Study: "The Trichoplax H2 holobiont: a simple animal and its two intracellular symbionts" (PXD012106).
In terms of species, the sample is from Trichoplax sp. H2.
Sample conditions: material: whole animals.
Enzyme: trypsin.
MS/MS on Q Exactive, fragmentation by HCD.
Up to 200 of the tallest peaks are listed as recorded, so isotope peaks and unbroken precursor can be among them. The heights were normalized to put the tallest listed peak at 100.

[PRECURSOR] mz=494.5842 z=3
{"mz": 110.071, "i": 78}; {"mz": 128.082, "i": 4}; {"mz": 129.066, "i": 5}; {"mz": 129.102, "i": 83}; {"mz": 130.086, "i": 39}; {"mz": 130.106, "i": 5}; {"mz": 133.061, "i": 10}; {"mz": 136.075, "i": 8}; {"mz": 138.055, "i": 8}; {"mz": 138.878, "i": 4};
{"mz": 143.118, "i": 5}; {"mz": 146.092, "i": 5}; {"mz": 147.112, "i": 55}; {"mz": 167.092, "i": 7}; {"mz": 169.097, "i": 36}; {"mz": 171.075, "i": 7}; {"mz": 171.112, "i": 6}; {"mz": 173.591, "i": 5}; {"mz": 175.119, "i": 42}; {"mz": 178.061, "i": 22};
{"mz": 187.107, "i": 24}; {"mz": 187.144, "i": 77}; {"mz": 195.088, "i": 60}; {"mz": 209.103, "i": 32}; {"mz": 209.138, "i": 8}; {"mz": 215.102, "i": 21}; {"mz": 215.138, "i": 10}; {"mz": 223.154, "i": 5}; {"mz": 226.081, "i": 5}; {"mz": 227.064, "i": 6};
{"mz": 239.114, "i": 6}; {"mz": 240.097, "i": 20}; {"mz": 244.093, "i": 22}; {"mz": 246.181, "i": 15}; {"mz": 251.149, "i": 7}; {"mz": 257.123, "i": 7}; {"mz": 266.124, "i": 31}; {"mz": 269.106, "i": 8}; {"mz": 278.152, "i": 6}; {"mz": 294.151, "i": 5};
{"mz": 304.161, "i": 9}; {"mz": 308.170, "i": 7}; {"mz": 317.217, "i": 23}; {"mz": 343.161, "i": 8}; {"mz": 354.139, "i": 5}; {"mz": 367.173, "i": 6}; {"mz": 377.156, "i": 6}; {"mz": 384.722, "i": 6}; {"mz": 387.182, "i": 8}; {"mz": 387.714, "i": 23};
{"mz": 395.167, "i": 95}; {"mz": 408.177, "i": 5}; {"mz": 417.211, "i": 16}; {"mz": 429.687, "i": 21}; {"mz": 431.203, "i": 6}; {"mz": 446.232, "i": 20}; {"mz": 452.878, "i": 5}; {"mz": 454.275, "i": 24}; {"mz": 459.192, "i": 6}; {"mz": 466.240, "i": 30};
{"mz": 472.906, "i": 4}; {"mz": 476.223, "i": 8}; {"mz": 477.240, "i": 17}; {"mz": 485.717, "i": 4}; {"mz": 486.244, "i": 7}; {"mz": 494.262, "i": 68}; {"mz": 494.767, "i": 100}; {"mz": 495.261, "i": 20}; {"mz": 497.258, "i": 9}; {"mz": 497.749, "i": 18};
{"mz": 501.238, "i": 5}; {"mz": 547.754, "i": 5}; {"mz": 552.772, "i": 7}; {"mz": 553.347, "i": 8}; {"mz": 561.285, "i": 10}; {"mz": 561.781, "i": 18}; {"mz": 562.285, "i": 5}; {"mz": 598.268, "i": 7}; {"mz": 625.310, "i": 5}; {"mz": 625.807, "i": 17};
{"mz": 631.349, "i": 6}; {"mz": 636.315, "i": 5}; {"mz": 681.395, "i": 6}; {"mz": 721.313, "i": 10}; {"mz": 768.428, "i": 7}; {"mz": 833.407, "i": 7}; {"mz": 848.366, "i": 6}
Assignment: VDQQQDSQVHAVK
Confidence: firm, 99%
Alternatives: n/a
Modifications: none
Elemental formula: C61H100N20O23
Error: +2.5 ppm
Share of listed intensity explained: 32%
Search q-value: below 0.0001
From protein: Helicase domino (TRIADDRAFT_59226, B3S577)
Residues: 61-73
Neutral mass: 1480.731 Da
Fragment ions: 110.071 is immonium H, 129.102 is y1-H2O, 130.086 is y1-NH3, 130.106 is y1-H2O isotope, 147.112 is y1, 187.107 is a2, 215.102 is b2, 246.181 is y2, 308.170 is int. VHA, 317.217 is y3, 343.161 is b3, 384.722 is y7++, 454.275 is y4, 497.258 is y9-H2O++, 497.749 is y9-NH3++, 553.347 is y5, 561.285 is y10-H2O++, 561.781 is y10-NH3++, 562.285 is y10-NH3++ isotope, 625.310 is y11-H2O++, 625.807 is y11-NH3++, 681.395 is y6, 768.428 is y7